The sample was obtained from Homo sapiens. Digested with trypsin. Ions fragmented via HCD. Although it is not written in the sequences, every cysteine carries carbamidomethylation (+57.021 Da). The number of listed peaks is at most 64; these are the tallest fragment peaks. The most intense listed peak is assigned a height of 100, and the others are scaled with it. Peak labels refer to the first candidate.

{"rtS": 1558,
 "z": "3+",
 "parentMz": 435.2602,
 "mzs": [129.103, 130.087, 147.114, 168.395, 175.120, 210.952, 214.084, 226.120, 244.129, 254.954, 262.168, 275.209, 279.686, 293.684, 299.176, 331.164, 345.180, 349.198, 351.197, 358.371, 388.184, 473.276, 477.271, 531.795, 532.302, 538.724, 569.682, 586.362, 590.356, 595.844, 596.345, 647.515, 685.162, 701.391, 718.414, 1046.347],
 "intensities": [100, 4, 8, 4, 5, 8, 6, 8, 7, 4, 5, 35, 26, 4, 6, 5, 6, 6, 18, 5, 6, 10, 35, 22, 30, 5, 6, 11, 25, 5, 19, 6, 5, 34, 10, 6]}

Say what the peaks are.
147.114 y1 +K, 275.209 y2 +K, 477.271 y4 +SD, 590.356 y5 +L, 718.414 y6 +Q, 531.795 y10++, 595.844 y11++ +K, 473.276 b5, 586.362 b6 +I, 293.684 b6++, 129.103 y1-H2O, 130.087 y1-NH3, 701.391 y6-NH3, 351.197 y6-NH3++, 349.198 b7-NH3++, 244.129 DK internal, 331.164 SDK internal, 345.180 GSSI internal

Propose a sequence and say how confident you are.
LKGSSIQLSDKK [very strong]

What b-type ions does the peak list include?
b5 and b6.

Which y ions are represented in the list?
y1, y2, y4, y5, y6, y10 and y11.